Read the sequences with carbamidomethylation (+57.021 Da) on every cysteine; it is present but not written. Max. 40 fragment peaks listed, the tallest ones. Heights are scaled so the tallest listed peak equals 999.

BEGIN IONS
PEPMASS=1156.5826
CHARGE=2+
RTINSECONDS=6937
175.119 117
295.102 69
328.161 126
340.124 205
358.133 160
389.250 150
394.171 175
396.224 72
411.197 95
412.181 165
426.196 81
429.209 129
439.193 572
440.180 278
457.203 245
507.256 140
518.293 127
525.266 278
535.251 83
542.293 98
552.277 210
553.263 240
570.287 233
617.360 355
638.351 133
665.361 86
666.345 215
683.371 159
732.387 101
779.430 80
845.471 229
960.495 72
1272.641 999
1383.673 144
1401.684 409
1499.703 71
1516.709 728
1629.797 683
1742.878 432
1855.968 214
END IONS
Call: EGGNVLLLDEPTNDLDVETLR, tentative / EGGNVILLDEPTNDLDVETLR, tentative
Leucine and isoleucine cannot be told apart here.
Assigned peaks (first sequence): 1272.641 y11; 1516.709 y13; 1629.797 y14; 439.193 b5-H2O; 1742.878 y15; 1401.684 y12; 617.360 y5; 440.180 b5-NH3; 457.203 b5; 553.263 b6-NH3; 570.287 b6; 845.471 y7; 666.345 b7-NH3; 1855.968 y16; 552.277 b6-H2O; 340.124 b4-H2O; 358.133 b4; 683.371 b7; 389.250 y3; 1383.673 y12-H2O; 429.209 a5; 518.293 y4; 328.161 int GGNV; 175.119 y1; 732.387 y6; 542.293 a6; 665.361 b7-H2O; 779.430 b8-NH3; 960.495 y8

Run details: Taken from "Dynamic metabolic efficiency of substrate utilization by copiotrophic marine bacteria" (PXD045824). Organisms in this study: Alteromonas macleodii and Ruegeria pomeroyi DSS-3. The sample: strain: DSS-3; material: cells; medium: acetate. Digest: trypsin. Acquisition was done on Orbitrap Fusion.